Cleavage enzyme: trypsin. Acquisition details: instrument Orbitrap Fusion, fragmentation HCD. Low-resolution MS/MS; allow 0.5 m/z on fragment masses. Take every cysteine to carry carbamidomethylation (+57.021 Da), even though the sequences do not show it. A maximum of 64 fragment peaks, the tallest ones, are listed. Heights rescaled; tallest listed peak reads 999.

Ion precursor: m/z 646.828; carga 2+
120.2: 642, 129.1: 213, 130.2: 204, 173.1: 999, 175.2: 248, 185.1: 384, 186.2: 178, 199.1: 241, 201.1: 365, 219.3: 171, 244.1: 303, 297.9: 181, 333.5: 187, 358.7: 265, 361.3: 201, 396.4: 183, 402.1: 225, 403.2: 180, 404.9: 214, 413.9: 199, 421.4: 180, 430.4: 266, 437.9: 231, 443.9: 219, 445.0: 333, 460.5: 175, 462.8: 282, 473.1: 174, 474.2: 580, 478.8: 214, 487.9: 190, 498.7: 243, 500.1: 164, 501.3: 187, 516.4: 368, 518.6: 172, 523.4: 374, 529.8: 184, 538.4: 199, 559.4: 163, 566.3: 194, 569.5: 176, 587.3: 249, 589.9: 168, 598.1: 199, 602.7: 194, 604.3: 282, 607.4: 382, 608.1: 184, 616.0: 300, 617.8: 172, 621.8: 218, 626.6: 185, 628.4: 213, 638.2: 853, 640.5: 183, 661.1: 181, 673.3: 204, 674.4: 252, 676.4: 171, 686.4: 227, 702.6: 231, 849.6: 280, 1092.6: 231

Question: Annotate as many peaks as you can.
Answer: {"175.2": "y1+ +R", "474.2": "y4+ +GIE", "587.3": "y5+ +I", "702.6": "y6+ +D", "849.6": "y7+ +F", "1092.6": "y9+ +EN", "201.1": "b2+ +SI", "173.1": "a2+", "638.2": "precursor-H2O++", "120.2": "imm(F)"}

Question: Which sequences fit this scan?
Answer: SIENFDIGIER
Estimated confidence: confident

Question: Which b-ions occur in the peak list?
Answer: b2.

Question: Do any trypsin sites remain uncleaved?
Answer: No missed sites.

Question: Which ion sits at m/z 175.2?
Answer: Ion: y1+. m/z: 175.2. Corresponds to the last residue (R), charge 1+.